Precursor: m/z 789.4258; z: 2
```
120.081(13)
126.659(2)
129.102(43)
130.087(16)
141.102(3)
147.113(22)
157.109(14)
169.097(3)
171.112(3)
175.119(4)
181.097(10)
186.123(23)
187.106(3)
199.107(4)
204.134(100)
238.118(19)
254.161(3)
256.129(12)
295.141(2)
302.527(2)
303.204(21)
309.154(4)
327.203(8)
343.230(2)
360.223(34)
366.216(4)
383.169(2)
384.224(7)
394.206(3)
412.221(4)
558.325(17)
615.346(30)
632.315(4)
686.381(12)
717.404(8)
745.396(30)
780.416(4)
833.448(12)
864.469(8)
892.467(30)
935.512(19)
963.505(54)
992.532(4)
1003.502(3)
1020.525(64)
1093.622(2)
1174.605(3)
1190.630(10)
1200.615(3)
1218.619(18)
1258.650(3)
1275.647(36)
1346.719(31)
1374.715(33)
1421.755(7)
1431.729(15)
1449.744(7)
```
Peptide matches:
1) RPSGSFIFAGPTGVGK	99%
PTMs: none
Elemental formula: C72H112N20O20
Calculated monoisotopic mass: 1576.8362 Da
Error: +0.6 ppm
Intensity explained: 90%
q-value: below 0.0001
Measured neutral mass: 1576.837 Da
Marked peaks: 204.134 [y2], 1020.525 [b10], 963.505 [b9], 129.102 [y1-H2O], 1275.647 [b13], 360.223 [y4], 1374.715 [b14], 1346.719 [a14], 615.346 [y7], 745.396 [b7], 892.467 [b8], 186.123 [y2-H2O], 147.113 [y1], 303.204 [y3], 238.118 [internal GPT-H2O], 935.512 [a9], 1218.619 [b12], 558.325 [y6], 130.087 [y1-NH3], 1431.729 [b15], 120.081 [F immonium], 256.129 [internal GPT], 833.448 [y9], 686.381 [y8], 181.097 [internal PT-H2O], 1190.630 [a12], 717.404 [a7], 864.469 [a8], 199.107 [internal PT], 632.315 [b6], 992.532 [a10], 780.416 [p-H2O 2+], 412.221 [internal PTGVG], 1003.502 [b10-NH3], 254.161 [b2], 187.106 [y2-NH3], 171.112 [internal PT-CO], 1200.615 [b12-H2O]

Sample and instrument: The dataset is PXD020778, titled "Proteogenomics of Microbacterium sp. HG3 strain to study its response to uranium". Biological source: Microbacterium sp. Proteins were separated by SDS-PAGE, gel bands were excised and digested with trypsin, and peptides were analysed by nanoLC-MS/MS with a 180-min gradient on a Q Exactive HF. The sample: strain: HG3. The digest was prepared with trypsin. The data come from Q Exactive HF.